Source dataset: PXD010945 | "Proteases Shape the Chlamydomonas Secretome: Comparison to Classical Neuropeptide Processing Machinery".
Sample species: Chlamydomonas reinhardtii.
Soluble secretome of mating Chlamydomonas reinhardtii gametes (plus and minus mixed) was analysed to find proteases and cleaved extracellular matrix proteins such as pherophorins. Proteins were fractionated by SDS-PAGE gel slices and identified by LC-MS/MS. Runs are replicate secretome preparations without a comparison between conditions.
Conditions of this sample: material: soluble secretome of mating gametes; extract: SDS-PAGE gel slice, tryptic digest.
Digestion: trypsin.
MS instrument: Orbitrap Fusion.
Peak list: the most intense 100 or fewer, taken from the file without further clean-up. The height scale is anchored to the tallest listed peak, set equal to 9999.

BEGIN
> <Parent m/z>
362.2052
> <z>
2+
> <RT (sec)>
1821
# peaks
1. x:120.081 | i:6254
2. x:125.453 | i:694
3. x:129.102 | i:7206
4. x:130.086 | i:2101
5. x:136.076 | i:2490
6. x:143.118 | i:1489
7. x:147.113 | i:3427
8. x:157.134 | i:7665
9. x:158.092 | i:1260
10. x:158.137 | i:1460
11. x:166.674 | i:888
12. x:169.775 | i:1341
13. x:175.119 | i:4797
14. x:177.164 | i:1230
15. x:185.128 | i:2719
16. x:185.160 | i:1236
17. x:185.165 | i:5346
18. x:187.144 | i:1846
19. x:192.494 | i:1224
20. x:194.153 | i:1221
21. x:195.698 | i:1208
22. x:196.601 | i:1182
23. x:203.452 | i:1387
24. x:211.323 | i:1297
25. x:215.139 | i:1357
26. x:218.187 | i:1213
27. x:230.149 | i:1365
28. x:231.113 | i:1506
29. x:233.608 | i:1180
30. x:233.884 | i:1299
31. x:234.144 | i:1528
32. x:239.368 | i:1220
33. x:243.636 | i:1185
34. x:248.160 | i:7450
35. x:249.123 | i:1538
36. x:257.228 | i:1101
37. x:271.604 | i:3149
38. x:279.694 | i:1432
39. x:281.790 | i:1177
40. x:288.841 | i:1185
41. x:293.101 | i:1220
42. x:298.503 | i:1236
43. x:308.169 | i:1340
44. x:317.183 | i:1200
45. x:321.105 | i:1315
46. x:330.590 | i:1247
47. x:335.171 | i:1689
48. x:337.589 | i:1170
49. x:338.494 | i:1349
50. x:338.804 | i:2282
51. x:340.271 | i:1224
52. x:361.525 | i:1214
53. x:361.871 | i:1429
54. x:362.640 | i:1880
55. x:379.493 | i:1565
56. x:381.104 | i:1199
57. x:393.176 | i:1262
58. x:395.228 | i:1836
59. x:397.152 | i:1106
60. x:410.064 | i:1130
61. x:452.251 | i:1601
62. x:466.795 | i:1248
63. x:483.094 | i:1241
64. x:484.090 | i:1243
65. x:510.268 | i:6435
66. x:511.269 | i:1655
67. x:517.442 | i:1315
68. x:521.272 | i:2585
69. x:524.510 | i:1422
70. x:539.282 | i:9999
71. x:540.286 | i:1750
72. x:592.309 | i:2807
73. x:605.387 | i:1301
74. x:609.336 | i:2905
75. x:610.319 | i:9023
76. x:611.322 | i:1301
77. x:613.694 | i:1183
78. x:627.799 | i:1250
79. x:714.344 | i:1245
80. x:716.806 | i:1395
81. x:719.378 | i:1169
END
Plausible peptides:
1. LASGFTK - 99%
Monoisotopic mass: 722.3963 Da; Precursor mass error: -0.6 ppm; Intensity explained: 42%; Neutral mass: 722.396 Da; Stretches of unproven order: none
Ions assigned: y1 147.113; y2 248.160; y3 395.228; y4 452.251; y5 539.282; y6 610.319; b2 185.128; y1-H2O 129.102; y1-NH3 130.086; y2-H2O 230.149; y5-H2O 521.272; y6-H2O 592.309; a2 157.134; SGFT internal 393.176; Imm-F 120.081; a2 iso1 158.137; y5 iso1 540.286; y6 iso1 611.322